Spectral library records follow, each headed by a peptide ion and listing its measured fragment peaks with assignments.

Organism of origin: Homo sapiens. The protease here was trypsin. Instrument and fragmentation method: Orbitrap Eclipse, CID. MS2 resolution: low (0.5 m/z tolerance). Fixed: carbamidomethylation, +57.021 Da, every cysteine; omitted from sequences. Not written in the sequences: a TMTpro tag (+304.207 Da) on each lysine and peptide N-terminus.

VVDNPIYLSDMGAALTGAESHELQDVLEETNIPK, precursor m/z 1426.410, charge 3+
1866.1 (100)
548.3 (41) = y(2)
1809.6 (29)
1831.2 (24)
1866.9 (21)
1516.4 (17)
1637.4 (16)
618.4 (14) = b(3)
1466.5 (14) = b(25)^2
1702.5 (13)
549.3 (13) = y(2) isotope
1572.9 (12)
1867.6 (11)
942.6 (11) = b(6)
1105.6 (10) = b(7)
1810.4 (10)
1832.1 (9)
732.5 (9) = b(4)
1289.0 (9)
1701.7 (9) = b(29)^2
1857.1 (8)
1467.3 (8)
1218.7 (8) = b(8)
1247.7 (8) = y(8)
1774.6 (7)
1938.2 (7)
876.5 (7) = y(5)
1852.3 (7)
1347.7 (7)
1530.8 (7)
1219.7 (7) = b(8) isotope
1005.6 (6) = y(6)
1752.9 (6)
1288.1 (6) = b(22)^2
1752.1 (6) = b(30)^2
1345.0 (6)
1346.8 (6) = y(9)
1134.6 (6) = y(7)
1248.6 (5) = y(8) isotope
1552.8 (5)
1106.6 (5) = b(7) isotope
1939.0 (5)
1638.5 (5)
1753.8 (5)
619.4 (5) = b(3) isotope
1300.2 (5)
1517.4 (5)
1462.8 (4)
1703.9 (4)
1801.4 (4)
1679.8 (4) = b(13)
1305.6 (4)
1668.8 (4)
1680.8 (4) = b(13) isotope
1800.5 (4)
1888.7 (4)
1135.7 (3) = y(7) isotope
1573.8 (3)
1693.8 (3)
1551.8 (3) = b(11)
1750.9 (3) = b(14)
1208.2 (3)
1773.8 (3)
1864.1 (3) = b(15)
Estimated confidence: 99%

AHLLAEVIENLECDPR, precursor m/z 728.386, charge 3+
956.7 (100) = b(14)^2
519.8 (72) = b(7)^2
899.1 (67) = b(13)^2
641.0 (67) = b(9)^2
754.5 (59) = b(11)^2
818.9 (42) = b(12)^2
698.0 (40) = b(10)^2
576.5 (34) = b(8)^2
470.2 (33) = b(6)^2
710.3 (33)
676.3 (31) = y(5)
966.1 (31)
625.1 (29)
903.4 (28) = y(7)
272.2 (28) = y(2)
1032.4 (24) = y(8)
547.3 (23) = y(4)
819.5 (22)
674.7 (21)
947.8 (20)
451.3 (20)
711.3 (19)
684.3 (19)
700.4 (17)
1145.5 (17) = y(9)
1002.6 (16)
370.2 (16) = y(3)-17 or b(4)^2
891.7 (16)
807.1 (15)
890.8 (15)
692.4 (13)
626.0 (12)
703.4 (12)
693.5 (12)
506.0 (11)
585.3 (11)
789.3 (11) = y(6)
387.2 (11) = y(3)
678.1 (11)
405.9 (11) = b(5)^2
875.0 (11)
948.5 (11)
677.2 (10) = y(5) isotope
704.3 (10)
675.5 (10)
613.2 (10)
832.5 (10)
631.4 (10)
775.6 (10)
1025.8 (10)
504.4 (9)
548.4 (9) = y(4) isotope
957.6 (9)
888.7 (9)
889.6 (9)
904.3 (9) = y(7) isotope
713.8 (8)
866.8 (8)
470.9 (8)
1015.4 (8) = y(8)-17
925.6 (8)
975.0 (8)
629.2 (8)
552.3 (8)
Estimated confidence: 99%

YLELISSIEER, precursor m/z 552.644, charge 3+
496.3 (100)
468.8 (90) = b(5)^2
535.0 (77)
720.3 (63) = y(6)
540.8 (56)
512.4 (56) = b(6)^2
823.4 (39) = b(4)
543.4 (39)
603.2 (37)
633.3 (33) = y(5)
433.2 (32) = y(3)
477.7 (31)
412.3 (25)
534.2 (25)
503.3 (23) = b(6)-18^2
446.7 (22)
487.8 (22)
508.2 (20)
434.2 (20)
538.1 (20)
710.3 (17) = b(3)
451.3 (16)
721.3 (16) = y(6) isotope
546.3 (15) = y(4)
603.9 (14)
507.1 (13)
495.5 (12)
824.5 (11) = b(4) isotope
612.4 (11) = b(8)^2
676.6 (10)
417.2 (10) = y(7)^2
833.4 (10) = y(7)
517.3 (10)
536.0 (10)
304.2 (9) = y(2)
509.0 (9)
544.3 (8)
538.9 (8)
493.9 (8)
453.3 (8)
452.4 (8)
473.5 (7)
516.5 (7)
471.0 (7)
531.3 (7)
524.3 (7)
490.1 (7)
841.4 (6)
482.2 (6)
470.0 (6)
530.3 (6)
677.3 (6)
567.4 (6)
481.4 (6)
536.9 (5)
360.7 (5) = y(6)^2
711.4 (5) = b(3) isotope
634.3 (5) = y(5) isotope
479.2 (5)
702.3 (5) = y(6)-18
379.4 (5)
879.4 (5)
439.3 (4)
411.2 (4)
Estimated confidence: 99%

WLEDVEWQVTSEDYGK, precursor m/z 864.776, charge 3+
796.1 (100) = b(10)^2
745.6 (90) = b(9)^2
508.3 (71) = y(2)
830.5 (55) = b(4)-18 or b(11)-18^2
451.3 (55) = y(1)
786.6 (53) = y(4)
942.2 (47)
1043.3 (39) = b(14)^2
797.2 (37)
693.5 (35)
671.4 (33) = y(3)
935.5 (29)
1076.5 (27) = b(6)
821.5 (25)
1140.3 (25)
1071.9 (25)
1072.7 (25)
1489.8 (24) = b(9)
1002.5 (24) = y(6)
895.1 (24) = b(12)-18^2
630.9 (23)
847.4 (22)
1488.8 (21)
553.4 (20)
1262.6 (20) = b(7)
806.7 (20)
915.5 (20) = y(5)
632.0 (19)
1105.6 (18)
1103.6 (18) = y(7)
787.6 (18) = y(4) isotope
695.9 (17) = b(8)^2
771.6 (17)
1015.7 (17)
962.1 (16)
746.4 (16)
947.5 (15) = b(5)
815.4 (15)
1077.6 (15) = b(6) isotope
661.8 (15)
564.4 (14)
756.1 (14)
1039.8 (14)
665.8 (13) = y(9)^2
807.5 (13)
721.3 (13)
1390.7 (13) = b(8)
799.2 (13)
1490.8 (13) = b(9) isotope
673.3 (12)
1373.8 (12)
1003.5 (11) = y(6) isotope
1263.7 (11) = b(7) isotope
509.3 (11) = y(2) isotope
697.6 (11)
936.6 (10)
768.4 (10)
733.5 (10) = b(3)
1117.2 (10)
782.9 (10)
1104.6 (10) = y(7) isotope
554.3 (10)
1220.7 (9)
792.5 (9)
Estimated confidence: 99%